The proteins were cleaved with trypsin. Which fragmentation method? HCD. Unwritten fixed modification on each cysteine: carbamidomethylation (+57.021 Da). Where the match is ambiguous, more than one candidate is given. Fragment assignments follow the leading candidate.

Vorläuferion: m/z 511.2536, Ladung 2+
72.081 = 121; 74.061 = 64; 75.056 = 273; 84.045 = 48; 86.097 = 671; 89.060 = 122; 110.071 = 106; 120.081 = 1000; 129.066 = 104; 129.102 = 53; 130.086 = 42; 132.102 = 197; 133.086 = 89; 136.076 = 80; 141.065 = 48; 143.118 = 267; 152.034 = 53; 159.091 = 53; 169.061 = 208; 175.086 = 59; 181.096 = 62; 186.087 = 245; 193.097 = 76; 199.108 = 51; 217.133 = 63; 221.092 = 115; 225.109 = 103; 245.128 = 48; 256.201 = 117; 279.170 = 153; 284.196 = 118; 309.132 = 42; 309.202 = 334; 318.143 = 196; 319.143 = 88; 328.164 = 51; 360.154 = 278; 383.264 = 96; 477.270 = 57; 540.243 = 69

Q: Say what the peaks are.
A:
* 120.081 = Imm-F
* 86.097 = Imm-L/I
* 360.154 = int(PFD)
* 186.087 = b2
* 169.061 = b2-NH3
* 132.102 = y1
* 279.170 = y2
* 74.061 = Imm-T
* 217.133 = int(PF-CO)
* 181.096 = int(PT-H2O)
* 477.270 = y4
* 199.108 = int(PT)
* 84.045 = Imm-Q-NH3
* 245.128 = int(PF)

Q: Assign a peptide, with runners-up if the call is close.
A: {"GQPFDPTFL": "98%"}